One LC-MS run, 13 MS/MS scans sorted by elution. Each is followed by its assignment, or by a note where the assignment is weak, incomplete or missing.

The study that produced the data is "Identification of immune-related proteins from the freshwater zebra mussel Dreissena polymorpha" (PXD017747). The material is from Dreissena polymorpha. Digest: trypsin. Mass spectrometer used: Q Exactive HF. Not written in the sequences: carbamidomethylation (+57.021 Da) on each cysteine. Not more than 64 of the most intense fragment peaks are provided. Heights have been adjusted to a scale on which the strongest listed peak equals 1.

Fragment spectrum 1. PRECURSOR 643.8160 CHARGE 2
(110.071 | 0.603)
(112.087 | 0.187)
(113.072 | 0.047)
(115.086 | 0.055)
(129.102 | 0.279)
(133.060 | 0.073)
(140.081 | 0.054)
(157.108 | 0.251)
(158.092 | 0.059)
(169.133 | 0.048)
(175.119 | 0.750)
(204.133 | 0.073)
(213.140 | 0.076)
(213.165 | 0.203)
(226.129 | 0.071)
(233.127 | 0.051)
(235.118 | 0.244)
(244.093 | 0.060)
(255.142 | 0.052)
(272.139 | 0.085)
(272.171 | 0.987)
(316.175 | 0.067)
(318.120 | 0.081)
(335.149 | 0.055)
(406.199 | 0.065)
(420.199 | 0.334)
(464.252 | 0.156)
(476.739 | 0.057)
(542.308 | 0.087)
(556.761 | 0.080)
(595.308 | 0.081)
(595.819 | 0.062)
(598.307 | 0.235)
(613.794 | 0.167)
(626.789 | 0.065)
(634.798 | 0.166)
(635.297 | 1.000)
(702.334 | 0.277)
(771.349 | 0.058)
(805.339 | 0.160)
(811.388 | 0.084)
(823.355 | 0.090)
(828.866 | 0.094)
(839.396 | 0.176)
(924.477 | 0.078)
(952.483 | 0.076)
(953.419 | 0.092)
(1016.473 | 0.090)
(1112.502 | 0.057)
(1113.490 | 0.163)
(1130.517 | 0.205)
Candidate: RNSALCHICR
Certainty: confident, 99%
Identified fragments:
110.071 → H immonium
112.087 → R-NH3 immonium
157.108 → y1-H2O
158.092 → y1-NH3
175.119 → y1
318.120 → y2-NH3
335.149 → y2
420.199 → b7 2+
476.739 → b8 2+
542.308 → b5
556.761 → b9 2+
634.798 → precursor-H2O 2+
635.297 → precursor-NH3 2+
702.334 → b6
839.396 → b7
924.477 → a8
952.483 → b8
1016.473 → y8
1112.502 → b9
1113.490 → y9-NH3
1130.517 → y9

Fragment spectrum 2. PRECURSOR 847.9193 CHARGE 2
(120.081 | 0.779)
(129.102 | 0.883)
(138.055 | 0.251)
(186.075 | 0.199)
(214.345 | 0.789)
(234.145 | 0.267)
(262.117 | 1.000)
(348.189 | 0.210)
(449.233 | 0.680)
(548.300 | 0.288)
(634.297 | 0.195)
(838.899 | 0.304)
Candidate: FNFSGDHNKVVTNSK isolated at M+1
Certainty: probable, 90%
Identified fragments:
120.081 → F immonium
129.102 → y1-H2O
234.145 → y2
262.117 → b2
348.189 → y3
449.233 → y4
548.300 → y5
838.899 → precursor-NH3 2+

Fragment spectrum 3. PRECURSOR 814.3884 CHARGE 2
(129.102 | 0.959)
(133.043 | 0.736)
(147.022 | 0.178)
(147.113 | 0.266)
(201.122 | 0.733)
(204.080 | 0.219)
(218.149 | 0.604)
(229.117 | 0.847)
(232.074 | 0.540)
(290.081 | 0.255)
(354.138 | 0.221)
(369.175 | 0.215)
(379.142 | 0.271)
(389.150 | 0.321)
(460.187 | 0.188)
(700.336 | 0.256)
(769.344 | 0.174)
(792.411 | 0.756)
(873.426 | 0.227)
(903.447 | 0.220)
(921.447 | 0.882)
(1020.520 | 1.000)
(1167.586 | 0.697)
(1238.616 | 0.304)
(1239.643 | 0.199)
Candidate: VECAFVESKETEAK isolated at M+1
Certainty: confident, 99%
Identified fragments:
129.102 → y1-H2O
133.043 → C(cam) immonium
147.113 → y1
201.122 → a2
204.080 → int CA-CO
218.149 → y2
229.117 → b2
232.074 → int CA
290.081 → int EC
379.142 → int CAF
389.150 → b3
460.187 → b4
792.411 → y7
903.447 → y8-H2O
921.447 → y8
1020.520 → y9
1167.586 → y10
1238.616 → y11

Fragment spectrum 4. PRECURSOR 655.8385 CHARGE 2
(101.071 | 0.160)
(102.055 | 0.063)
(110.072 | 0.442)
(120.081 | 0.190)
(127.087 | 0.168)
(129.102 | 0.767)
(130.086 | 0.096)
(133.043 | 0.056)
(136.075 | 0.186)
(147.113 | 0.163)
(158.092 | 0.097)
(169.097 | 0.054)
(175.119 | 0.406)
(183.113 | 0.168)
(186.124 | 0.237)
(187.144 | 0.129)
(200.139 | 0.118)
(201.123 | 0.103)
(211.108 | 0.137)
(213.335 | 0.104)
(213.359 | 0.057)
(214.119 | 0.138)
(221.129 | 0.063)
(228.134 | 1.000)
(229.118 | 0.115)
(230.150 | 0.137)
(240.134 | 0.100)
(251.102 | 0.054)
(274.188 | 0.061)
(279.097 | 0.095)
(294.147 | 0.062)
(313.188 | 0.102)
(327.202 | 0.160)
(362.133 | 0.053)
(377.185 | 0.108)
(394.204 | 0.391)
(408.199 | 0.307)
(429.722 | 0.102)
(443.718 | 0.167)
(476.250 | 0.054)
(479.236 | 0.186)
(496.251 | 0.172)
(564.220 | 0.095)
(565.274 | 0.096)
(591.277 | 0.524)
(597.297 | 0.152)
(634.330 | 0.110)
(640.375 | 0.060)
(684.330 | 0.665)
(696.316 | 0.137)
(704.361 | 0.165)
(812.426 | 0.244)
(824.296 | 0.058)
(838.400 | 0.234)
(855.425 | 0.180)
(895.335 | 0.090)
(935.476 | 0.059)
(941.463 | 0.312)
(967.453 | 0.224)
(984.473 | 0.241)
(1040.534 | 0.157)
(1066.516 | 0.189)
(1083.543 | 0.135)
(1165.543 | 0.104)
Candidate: INVEK[Carbamyl]STGTYR
Certainty: probable, 90%
Identified fragments:
102.055 → E immonium
136.075 → Y immonium
158.092 → y1-NH3
175.119 → y1
200.139 → a2
211.108 → b2-NH3
228.134 → b2
327.202 → b3
496.251 → y4
597.297 → y5
684.330 → y6
838.400 → y7-NH3
855.425 → y7
967.453 → y8-NH3
984.473 → y8
1066.516 → y9-NH3
1083.543 → y9

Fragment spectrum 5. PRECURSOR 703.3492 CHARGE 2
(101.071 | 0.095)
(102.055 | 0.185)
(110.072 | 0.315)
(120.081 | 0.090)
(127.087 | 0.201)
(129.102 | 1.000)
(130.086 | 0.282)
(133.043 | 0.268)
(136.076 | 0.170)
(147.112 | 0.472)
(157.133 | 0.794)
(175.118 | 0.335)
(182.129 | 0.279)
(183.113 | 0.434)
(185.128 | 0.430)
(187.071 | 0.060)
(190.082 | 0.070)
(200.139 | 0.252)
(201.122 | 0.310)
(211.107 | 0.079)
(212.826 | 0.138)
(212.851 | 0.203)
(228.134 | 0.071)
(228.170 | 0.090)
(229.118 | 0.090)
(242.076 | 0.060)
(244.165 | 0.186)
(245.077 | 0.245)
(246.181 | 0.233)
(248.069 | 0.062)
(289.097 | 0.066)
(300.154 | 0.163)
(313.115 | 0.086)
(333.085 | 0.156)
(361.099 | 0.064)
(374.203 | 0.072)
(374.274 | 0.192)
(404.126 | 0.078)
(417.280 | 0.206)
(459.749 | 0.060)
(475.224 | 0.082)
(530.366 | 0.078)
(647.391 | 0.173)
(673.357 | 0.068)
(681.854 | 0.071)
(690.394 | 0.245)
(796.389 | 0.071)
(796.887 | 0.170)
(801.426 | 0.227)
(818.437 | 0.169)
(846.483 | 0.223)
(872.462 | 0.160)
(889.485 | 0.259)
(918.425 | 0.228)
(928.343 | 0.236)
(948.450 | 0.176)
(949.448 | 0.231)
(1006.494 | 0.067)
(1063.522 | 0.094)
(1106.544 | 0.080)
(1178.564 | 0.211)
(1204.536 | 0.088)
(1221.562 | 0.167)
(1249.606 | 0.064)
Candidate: LADGCAQCLK[Carbamyl]VK
Certainty: probable, 90%
Identified fragments:
101.071 → Q immonium
129.102 → y1-H2O
130.086 → y1-NH3
133.043 → C(cam) immonium
147.112 → y1
157.133 → a2
185.128 → b2
228.170 → y2-H2O
246.181 → y2
289.097 → int GCA
300.154 → b3
333.085 → int DGC
417.280 → y3
530.366 → y4
690.394 → y5
801.426 → y6-NH3
872.462 → y7-NH3
889.485 → y7
1106.544 → y9
1204.536 → y10-NH3
1221.562 → y10

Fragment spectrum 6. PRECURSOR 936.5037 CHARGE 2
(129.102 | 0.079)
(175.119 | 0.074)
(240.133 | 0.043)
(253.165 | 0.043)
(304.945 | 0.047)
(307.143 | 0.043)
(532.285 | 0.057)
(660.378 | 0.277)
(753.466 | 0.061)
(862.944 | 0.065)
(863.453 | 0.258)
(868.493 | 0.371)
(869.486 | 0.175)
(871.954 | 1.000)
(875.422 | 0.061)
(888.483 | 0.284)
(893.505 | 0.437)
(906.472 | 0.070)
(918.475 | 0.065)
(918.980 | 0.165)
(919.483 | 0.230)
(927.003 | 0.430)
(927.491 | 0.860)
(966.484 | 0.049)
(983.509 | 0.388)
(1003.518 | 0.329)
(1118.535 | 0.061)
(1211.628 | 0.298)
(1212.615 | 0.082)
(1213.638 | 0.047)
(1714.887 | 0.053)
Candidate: RIQLLEDDLDRTQQK isolated at M+1
Certainty: probable, 90%
Identified fragments:
129.102 → y1-H2O
253.165 → b2-NH3
660.378 → y5
753.466 → b6
862.944 → b14 2+
863.453 → b14 2+ 13C
868.493 → b7
888.483 → y7
927.003 → precursor-H2O 2+
927.491 → precursor-NH3 2+
966.484 → b8-NH3
983.509 → b8
1003.518 → y8
1118.535 → y9
1211.628 → b10
1714.887 → y14

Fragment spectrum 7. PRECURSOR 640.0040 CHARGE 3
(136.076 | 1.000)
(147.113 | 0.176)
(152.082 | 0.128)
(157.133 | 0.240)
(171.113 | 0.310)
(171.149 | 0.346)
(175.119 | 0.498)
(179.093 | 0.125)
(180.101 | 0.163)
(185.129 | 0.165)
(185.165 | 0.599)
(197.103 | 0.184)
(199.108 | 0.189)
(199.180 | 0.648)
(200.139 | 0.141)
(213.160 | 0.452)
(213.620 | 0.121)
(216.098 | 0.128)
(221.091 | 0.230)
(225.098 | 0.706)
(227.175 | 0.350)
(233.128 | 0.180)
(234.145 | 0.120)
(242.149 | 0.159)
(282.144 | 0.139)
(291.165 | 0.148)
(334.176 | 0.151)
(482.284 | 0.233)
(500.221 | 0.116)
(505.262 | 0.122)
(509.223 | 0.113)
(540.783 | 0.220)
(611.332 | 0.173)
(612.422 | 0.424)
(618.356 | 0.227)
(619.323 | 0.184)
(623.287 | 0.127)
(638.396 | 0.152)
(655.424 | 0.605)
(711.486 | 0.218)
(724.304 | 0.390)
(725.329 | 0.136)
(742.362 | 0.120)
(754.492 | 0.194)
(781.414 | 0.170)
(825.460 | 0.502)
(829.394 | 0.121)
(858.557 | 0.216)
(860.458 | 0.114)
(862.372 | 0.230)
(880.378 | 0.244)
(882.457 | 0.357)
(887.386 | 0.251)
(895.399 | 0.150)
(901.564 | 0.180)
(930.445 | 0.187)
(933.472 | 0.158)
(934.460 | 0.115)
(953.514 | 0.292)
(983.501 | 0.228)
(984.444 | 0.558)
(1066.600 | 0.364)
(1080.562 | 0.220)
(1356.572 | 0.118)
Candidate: HSPSDLENHFVPLVK[Carbamyl]R
Certainty: possible, 40%
Runners-up: something unlisted [possible, 60%]
Identified fragments:
175.119 → y1
197.103 → a2
225.098 → b2
500.221 → b9-H2O 2+
509.223 → b9 2+
623.287 → b11-H2O 2+
638.396 → y5-NH3
655.424 → y5
754.492 → y6
862.372 → b8-H2O
880.378 → b8
882.457 → y15-NH3 2+
901.564 → y7

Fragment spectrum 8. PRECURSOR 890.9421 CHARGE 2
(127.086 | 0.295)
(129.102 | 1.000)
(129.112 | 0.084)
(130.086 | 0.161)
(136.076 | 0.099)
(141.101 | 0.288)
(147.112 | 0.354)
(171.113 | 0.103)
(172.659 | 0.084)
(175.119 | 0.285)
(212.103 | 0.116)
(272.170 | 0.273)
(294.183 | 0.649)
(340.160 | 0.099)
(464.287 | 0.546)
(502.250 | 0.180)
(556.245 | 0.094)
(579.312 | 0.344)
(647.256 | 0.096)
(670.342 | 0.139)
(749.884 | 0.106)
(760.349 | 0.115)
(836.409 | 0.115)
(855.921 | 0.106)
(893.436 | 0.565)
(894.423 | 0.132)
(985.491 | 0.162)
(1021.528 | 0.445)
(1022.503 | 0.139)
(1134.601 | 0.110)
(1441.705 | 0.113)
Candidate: APNGCFLKGEQN[Deamidated]GLFK
Certainty: confident, 99%
Identified fragments:
129.102 → y1-H2O
130.086 → y1-NH3
141.101 → a2
147.112 → y1
171.113 → int GL
212.103 → int PN
294.183 → y2
340.160 → b4
464.287 → y4
579.312 → y5
647.256 → b6
749.884 → y13 2+
760.349 → b7
836.409 → y7
893.436 → y8
1021.528 → y9
1134.601 → y10
1441.705 → y12

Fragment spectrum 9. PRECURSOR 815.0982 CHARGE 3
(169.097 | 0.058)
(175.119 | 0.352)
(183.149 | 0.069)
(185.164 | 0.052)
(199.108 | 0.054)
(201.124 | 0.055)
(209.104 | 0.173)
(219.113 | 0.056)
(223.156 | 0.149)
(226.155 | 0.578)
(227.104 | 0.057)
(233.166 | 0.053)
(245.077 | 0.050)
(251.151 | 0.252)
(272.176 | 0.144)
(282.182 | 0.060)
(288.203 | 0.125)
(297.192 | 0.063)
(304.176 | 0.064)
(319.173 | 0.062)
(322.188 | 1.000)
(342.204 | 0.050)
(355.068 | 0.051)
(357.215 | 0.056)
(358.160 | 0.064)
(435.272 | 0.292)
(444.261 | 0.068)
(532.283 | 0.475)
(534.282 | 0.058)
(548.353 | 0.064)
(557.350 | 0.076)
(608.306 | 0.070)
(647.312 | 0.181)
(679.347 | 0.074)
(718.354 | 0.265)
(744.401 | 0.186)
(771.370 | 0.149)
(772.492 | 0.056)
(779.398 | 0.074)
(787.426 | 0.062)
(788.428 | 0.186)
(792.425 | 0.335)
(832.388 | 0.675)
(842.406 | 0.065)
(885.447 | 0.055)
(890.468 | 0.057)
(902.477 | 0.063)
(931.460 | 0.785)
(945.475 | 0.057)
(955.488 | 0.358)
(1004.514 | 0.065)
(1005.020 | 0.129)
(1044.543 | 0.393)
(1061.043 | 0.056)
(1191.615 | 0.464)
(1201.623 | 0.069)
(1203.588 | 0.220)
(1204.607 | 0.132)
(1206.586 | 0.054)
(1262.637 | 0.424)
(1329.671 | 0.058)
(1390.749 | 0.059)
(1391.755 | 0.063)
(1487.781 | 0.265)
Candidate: IAHLLDEYPKAFIVNADNVGSR isolated at M+1
Certainty: confident, 99%
Identified fragments:
175.119 → y1
209.104 → int AH
219.113 → int AF
223.156 → int HL-CO
226.155 → int PK
245.077 → int DE
251.151 → int HL
297.192 → int PKA
304.176 → b3-H2O
319.173 → y3
322.188 → b3
342.204 → int LLD
358.160 → int LDE
435.272 → b4
444.261 → int PKAF
532.283 → y5
548.353 → b5
647.312 → y6
718.354 → y7
744.401 → y14 2+
792.425 → b7
832.388 → y8
890.468 → y16 2+
931.460 → y9
955.488 → b8
1004.514 → y18 2+
1005.020 → y18 2+ 13C
1044.543 → y10
1061.043 → y19 2+
1191.615 → y11
1262.637 → y12
1390.749 → y13
1391.755 → y13 13C
1487.781 → y14

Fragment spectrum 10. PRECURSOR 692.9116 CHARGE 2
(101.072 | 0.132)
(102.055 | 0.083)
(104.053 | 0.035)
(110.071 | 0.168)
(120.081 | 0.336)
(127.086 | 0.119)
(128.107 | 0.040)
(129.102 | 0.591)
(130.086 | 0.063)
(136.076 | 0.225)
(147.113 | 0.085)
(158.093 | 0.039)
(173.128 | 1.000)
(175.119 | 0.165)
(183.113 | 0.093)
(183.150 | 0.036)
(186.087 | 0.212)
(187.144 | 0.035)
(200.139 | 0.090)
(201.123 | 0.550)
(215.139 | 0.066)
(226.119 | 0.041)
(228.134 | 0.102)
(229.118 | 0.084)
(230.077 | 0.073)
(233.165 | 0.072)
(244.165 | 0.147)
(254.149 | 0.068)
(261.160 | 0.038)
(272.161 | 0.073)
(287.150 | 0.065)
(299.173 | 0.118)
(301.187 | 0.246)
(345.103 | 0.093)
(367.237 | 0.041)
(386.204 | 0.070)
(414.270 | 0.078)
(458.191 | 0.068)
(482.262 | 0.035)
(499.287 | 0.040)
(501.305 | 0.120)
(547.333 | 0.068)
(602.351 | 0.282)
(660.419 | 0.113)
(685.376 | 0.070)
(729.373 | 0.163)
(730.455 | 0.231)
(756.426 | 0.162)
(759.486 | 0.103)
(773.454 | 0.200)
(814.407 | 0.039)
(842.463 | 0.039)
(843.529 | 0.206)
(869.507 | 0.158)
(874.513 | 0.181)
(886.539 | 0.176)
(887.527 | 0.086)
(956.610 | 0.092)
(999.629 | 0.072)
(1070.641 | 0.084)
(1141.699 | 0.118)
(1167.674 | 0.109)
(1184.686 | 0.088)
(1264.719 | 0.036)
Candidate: TVANLLK[Carbamyl]TSLGPK
Certainty: probable, 90%
Identified fragments:
129.102 → y1-H2O
130.086 → y1-NH3
147.113 → y1
158.093 → int AN-CO
173.128 → a2
183.113 → b2-H2O
186.087 → int AN
200.139 → int NL-CO
201.123 → b2
228.134 → int NL
244.165 → y2
254.149 → b3-H2O
272.161 → b3
299.173 → int ANL
301.187 → y3
386.204 → b4
414.270 → y4
482.262 → b5-NH3
499.287 → b5
501.305 → y5
602.351 → y6
756.426 → y7-NH3
773.454 → y7
869.507 → y8-NH3
886.539 → y8
999.629 → y9
1167.674 → y11-NH3
1184.686 → y11

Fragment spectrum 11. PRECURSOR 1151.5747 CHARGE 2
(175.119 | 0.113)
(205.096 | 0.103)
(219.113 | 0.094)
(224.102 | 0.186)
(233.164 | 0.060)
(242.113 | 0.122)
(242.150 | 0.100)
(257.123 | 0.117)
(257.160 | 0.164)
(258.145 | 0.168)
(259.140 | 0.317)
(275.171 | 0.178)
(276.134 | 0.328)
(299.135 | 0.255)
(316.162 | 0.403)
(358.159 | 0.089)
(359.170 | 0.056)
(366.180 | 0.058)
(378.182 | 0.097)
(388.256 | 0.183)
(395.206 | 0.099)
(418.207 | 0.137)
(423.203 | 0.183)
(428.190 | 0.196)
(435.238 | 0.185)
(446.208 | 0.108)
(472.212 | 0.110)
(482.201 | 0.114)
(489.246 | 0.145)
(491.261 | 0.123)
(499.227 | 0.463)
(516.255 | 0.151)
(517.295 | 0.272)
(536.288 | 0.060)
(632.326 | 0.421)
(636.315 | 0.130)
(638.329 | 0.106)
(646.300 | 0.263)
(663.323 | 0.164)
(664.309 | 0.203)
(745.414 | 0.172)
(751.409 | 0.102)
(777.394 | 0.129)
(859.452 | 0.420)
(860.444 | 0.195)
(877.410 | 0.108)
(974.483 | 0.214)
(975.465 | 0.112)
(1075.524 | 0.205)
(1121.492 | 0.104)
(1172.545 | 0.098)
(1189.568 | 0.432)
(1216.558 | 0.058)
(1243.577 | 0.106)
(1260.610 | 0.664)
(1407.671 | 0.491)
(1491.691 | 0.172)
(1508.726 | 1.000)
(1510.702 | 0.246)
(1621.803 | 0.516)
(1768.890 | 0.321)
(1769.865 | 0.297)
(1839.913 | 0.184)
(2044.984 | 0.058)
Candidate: SK[Carbamyl]GFAFITFANTDNIDEIQK
Certainty: probable, 90%
Identified fragments:
205.096 → int GF
219.113 → int FA
242.113 → b2-NH3
242.150 → int IQ
257.160 → y2-H2O
258.145 → y2-NH3
259.140 → b2
275.171 → y2
276.134 → int GFA
299.135 → b3-NH3
316.162 → b3
358.159 → int IDE
366.180 → int FAF
388.256 → y3
423.203 → int GFAF
446.208 → b4-NH3
516.255 → b5-H2O
517.295 → y4
632.326 → y5
663.323 → b6-H2O
664.309 → b6-NH3
745.414 → y6
777.394 → b7-NH3
859.452 → y7
974.483 → y8
1075.524 → y9
1172.545 → y10-NH3
1189.568 → y10
1243.577 → y11-NH3
1260.610 → y11
1407.671 → y12
1491.691 → y13-NH3
1508.726 → y13
1621.803 → y14
1768.890 → y15
1839.913 → y16

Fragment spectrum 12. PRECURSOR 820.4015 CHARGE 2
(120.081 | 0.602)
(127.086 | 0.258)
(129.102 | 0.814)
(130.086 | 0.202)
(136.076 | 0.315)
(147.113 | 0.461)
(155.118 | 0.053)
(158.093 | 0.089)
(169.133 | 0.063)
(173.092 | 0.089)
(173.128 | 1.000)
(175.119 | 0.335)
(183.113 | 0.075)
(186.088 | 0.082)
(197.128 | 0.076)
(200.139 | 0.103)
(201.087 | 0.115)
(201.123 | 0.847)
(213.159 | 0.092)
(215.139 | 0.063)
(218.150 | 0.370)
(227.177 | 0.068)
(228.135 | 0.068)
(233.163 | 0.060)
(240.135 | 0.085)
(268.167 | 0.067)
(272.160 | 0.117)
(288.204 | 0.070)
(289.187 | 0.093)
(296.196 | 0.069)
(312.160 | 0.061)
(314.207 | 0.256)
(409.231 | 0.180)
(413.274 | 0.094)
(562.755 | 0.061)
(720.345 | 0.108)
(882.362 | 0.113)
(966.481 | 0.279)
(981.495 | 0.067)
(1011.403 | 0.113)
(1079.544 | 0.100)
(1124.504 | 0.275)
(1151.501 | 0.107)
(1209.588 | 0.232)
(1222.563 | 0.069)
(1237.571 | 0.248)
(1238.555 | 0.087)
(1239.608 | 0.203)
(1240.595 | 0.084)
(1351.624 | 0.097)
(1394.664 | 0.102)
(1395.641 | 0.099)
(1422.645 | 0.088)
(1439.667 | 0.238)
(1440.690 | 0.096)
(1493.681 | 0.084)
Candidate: SIAECLADELINAAK with a sodium ion in place of a proton (+21.982 Da); the site is not settled
Certainty: probable, 90%
Identified fragments:
129.102 → y1-H2O
130.086 → y1-NH3
147.113 → y1
158.093 → int NA-CO
173.092 → int AE-CO
173.128 → a2
183.113 → b2-H2O
186.088 → int NA
200.139 → y2-H2O
201.087 → int AE
201.123 → b2
218.150 → y2
227.177 → int LI
228.135 → int IN
272.160 → b3
289.187 → y3
720.345 → y13 2+
882.362 → b8
966.481 → y9
1011.403 → b9
1124.504 → b10
1222.563 → y11-NH3
1237.571 → b11
1239.608 → y11
1351.624 → b12
1394.664 → a13
1422.645 → b13
1439.667 → y13
1493.681 → b14

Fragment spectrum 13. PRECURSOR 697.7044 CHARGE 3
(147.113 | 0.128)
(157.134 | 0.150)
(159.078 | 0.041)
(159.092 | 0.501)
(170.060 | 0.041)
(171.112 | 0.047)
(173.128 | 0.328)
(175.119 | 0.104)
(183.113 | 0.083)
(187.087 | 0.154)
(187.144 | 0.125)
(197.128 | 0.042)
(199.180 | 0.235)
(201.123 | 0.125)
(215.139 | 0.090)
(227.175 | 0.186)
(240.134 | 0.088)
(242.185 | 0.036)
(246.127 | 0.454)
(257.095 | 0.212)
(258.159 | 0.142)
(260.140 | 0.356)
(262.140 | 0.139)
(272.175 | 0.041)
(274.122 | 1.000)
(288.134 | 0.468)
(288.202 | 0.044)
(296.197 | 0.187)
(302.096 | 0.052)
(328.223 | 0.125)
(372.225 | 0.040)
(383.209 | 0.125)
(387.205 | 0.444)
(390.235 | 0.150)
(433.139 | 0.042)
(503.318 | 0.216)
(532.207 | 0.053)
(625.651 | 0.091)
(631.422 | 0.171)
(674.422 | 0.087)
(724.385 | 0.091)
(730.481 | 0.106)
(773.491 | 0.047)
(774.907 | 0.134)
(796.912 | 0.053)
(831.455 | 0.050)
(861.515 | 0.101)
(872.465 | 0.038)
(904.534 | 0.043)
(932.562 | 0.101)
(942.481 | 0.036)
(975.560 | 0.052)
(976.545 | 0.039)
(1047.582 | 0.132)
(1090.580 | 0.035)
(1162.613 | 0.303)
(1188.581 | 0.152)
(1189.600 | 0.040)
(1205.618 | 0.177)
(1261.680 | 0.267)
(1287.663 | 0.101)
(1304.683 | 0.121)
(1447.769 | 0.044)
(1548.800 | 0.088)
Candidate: unassigned